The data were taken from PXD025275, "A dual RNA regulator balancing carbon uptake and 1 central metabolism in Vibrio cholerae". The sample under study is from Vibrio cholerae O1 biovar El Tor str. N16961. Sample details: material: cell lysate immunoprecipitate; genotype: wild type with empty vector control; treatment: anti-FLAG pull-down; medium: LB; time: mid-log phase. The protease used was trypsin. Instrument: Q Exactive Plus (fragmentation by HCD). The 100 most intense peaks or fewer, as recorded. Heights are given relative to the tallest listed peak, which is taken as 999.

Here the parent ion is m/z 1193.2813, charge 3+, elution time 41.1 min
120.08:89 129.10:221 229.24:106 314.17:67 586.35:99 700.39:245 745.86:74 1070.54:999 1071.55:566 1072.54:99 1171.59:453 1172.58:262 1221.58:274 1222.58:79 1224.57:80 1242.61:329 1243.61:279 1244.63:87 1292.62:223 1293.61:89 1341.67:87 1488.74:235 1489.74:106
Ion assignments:
  120.08 imm. F
  129.10 y1-H2O
  314.17 internal-AEI
  586.35 y5
  700.39 y6
  745.86 b14-NH3²⁺
  1070.54 y10
  1071.55 y10 isotope
  1171.59 y11
  1221.58 b11
  1222.58 b11 isotope
  1242.61 y12
  1243.61 y12 isotope
  1292.62 b12
  1341.67 y13
  1488.74 y14
  1489.74 y14 isotope
Interpretation: HPFANQVNAEIANTLGAEIVFVATPGTDNPTQLK 0.60 / none of these 0.40
Observed mass: 3576.822 Da